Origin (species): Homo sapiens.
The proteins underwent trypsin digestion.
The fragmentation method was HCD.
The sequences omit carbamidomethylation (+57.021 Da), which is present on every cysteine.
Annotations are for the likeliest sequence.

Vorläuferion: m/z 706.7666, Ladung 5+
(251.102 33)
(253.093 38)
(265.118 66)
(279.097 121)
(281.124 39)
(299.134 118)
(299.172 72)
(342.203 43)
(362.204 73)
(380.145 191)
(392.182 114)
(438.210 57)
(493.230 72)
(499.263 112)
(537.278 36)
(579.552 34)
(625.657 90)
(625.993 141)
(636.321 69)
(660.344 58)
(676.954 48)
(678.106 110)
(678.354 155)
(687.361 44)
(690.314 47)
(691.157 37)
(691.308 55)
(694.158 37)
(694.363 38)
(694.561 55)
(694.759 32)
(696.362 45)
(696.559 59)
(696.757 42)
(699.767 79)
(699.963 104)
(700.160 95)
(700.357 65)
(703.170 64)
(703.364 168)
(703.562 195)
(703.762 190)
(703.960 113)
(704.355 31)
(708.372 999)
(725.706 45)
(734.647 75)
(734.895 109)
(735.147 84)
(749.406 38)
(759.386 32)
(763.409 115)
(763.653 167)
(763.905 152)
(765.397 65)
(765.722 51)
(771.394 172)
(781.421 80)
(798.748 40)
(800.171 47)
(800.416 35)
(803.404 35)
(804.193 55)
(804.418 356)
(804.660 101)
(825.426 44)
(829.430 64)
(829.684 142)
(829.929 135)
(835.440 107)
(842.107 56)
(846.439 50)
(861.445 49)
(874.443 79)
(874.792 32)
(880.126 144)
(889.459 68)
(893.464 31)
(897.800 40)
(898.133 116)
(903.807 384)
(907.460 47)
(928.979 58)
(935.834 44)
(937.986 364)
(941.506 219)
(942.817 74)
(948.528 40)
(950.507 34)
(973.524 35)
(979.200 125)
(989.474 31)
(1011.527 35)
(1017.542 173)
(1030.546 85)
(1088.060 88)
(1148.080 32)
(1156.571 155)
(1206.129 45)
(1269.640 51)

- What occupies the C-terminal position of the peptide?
  Lysine, written K.

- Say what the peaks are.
  y25 3+	903.807
y17 2+	937.986
y22 3+	804.418
y26 3+	941.506
parent-NH3 5+ iso1	703.562
TYD internal	380.145
parent-NH3 5+ iso2	703.762
y28 3+	1017.542
y21 3+	771.394
parent-NH3 5+	703.364
b12 2+	678.354
y24 3+	880.126
y17 3+ iso1	625.993
y27 3+	979.200
b3-H2O	299.134
YDL internal	392.182
parent-NH3 5+ iso3	703.960
y5	499.263
y17 3+	625.657
y20 2+	1088.060
y19 2+	1030.546
y14 2+	781.421
y4	362.204
IAN internal	299.172
TYDL internal	493.230
y6	636.321
y16 2+	889.459
parent-H2O 5+	703.170
y17-H2O 2+	928.979
HDGK internal	438.210
y23 3+	842.107
b6-H2O	690.314
y22 2+	1206.129
y20 3+	725.706
y19 3+	687.361
DLI internal	342.203
y7	749.406
b7-H2O	803.404
y21-NH3 2+	1148.080

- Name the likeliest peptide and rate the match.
    NTTYDLIANIVHDGKPSEGSYRIHVLHHGTGK (secure)

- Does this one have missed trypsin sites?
  1 left uncut: after R22.

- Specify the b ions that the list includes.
  b12.

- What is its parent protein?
  Ubiquitin carboxyl-terminal hydrolase 39 (USP39, Q53GS9), residues 494 to 525.